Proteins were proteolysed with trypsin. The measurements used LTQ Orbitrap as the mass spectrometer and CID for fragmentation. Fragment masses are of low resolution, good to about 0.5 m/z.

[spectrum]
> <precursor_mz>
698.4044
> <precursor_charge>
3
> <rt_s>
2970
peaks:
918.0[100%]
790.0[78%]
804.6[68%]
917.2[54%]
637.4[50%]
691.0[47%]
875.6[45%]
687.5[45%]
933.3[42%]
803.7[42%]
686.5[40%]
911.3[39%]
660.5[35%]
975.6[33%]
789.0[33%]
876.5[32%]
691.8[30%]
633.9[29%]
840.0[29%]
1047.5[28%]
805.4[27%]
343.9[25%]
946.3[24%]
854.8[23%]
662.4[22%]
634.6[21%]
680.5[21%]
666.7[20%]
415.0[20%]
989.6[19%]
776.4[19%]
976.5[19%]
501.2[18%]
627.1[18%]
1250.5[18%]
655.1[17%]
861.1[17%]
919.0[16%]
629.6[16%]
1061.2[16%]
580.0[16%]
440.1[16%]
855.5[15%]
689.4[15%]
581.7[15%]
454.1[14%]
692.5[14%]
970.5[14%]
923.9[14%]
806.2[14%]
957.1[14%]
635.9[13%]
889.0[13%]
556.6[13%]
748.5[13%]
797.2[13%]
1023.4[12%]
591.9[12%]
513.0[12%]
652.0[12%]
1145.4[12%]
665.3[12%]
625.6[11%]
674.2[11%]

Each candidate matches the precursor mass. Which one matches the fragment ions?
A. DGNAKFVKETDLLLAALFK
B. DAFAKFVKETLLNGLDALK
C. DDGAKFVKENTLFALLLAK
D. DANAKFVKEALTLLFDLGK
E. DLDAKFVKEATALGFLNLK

E fits best.

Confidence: probable, 90%
Peak annotations: 343.9: b3, 415.0: b4, 674.2: y6-NH3, 691.0: y6, 803.7: b15++, 804.6: y7, 805.4: y7 iso1, 840.0: y15++, 875.6: y16++ or y8, 917.2: b8 or b17++, 933.3: y17++, 989.6: y18++, 1047.5: y10